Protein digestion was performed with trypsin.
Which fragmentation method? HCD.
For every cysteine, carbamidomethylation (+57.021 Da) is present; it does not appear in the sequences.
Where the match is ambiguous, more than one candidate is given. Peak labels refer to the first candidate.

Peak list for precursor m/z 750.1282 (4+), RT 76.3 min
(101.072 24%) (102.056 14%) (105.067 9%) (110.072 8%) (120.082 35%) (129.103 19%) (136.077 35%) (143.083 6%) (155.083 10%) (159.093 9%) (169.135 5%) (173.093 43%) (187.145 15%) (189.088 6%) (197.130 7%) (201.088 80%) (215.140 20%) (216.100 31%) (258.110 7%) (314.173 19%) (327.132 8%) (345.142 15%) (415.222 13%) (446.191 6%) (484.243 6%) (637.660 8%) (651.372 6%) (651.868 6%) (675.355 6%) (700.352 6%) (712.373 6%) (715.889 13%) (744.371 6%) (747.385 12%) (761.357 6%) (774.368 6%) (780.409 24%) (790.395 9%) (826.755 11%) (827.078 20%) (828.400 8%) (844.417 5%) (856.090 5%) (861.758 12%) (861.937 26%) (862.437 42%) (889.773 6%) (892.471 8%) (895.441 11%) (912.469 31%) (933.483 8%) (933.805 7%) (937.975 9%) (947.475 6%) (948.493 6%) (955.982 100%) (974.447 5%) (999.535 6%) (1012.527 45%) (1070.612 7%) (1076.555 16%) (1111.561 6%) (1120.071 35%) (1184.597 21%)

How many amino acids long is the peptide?
The peptide is 26 residues long.

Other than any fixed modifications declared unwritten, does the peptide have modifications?
None to report.

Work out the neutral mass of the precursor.
Taking the proton mass 1.00728 off the m/z and then multiplying by 4 gives 2996.484 Da.

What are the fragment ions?
955.982 y_16++, 201.088 b_2, 1012.527 y_17++, 173.093 a_2, 862.437 y_14++ 13C, 1120.071 y_19++, 136.077 Imm-Y, 912.469 y_15++, 216.100 int SQ, 861.937 y_14++, 780.409 y_13++, 101.072 Imm-Q, 1184.597 y_20++, 215.140 int LT, 314.173 b_3, 1076.555 y_18++, 187.145 int LT-CO, 345.142 int SQE, 102.056 Imm-E, 715.889 y_12++, 415.222 b_4, 861.758 y_22+++, 895.441 y_23+++, 327.132 int SQE-H2O, 637.660 y_16+++, 197.130 int LT-H2O, 258.110 int QE, 446.191 int TSQE, 651.868 y_11++ 13C, 947.475 y_16-NH3++, 651.372 y_11++, 484.243 b_5-H2O, 189.088 int TS, 675.355 y_17+++, 1111.561 y_19-NH3++, 974.447 b_9

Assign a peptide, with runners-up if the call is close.
AELTSQESQISTYEEELAKAREELSR, 99%